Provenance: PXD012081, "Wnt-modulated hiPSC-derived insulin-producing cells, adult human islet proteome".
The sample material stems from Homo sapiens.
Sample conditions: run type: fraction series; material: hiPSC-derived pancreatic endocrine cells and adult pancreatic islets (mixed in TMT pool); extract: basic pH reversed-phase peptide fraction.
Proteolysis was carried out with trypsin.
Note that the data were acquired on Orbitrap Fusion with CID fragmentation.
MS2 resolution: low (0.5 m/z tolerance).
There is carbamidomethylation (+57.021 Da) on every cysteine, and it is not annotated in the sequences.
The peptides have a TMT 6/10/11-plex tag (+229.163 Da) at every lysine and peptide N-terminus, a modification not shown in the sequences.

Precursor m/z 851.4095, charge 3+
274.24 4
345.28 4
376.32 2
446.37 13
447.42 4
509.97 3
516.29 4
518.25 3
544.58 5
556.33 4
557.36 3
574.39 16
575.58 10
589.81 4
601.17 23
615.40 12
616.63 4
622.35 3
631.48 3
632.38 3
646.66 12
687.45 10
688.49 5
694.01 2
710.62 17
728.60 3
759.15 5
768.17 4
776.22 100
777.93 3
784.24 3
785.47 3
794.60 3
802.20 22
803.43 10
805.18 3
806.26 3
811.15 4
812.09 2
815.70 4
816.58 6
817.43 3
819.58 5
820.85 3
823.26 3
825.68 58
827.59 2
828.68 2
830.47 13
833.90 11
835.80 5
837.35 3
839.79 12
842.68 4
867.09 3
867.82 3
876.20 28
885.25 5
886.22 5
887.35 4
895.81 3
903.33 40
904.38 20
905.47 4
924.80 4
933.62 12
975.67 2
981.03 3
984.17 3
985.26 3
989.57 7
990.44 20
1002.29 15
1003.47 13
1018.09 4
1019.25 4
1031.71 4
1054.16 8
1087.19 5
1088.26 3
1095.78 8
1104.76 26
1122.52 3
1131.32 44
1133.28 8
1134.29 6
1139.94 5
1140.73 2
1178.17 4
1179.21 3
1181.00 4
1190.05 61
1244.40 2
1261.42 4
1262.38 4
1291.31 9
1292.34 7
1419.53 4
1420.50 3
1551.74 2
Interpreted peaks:
274.24 → y_2+
345.28 → y_3+
446.37 → y_4+
447.42 → y_4+ iso1
516.29 → b_3+
556.33 → y_5-H2O+
574.39 → y_5+
615.40 → b_4+
631.48 → y_11++
687.45 → y_6+
688.49 → y_6+ iso1
710.62 → b_10++
776.22 → b_11++
802.20 → y_7+
825.68 → y_14++ or b_12++
876.20 → b_13++
903.33 → y_8+ or b_6+
933.62 → b_14++
990.44 → a_7+ or b_15++
1002.29 → y_9+
1054.16 → b_16++
1104.76 → b_17++
1131.32 → b_18-H2O++
1190.05 → b_19++
1291.31 → b_9+
1292.34 → b_9+ iso1
1419.53 → b_10+
1420.50 → b_10+ iso1
First choice: NGDVCQDCIQMVTDIQTAVR
Confidence: almost certain
Modifications: only the fixed ones; Monoisotopic mass: 2551.2032 Da; Error: +1.4 ppm; Share of listed intensity explained: 61%; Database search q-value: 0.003; Source protein: Prosaposin (PSAP, P07602); Protein's organism: Homo sapiens; Observed mass: 2551.207 Da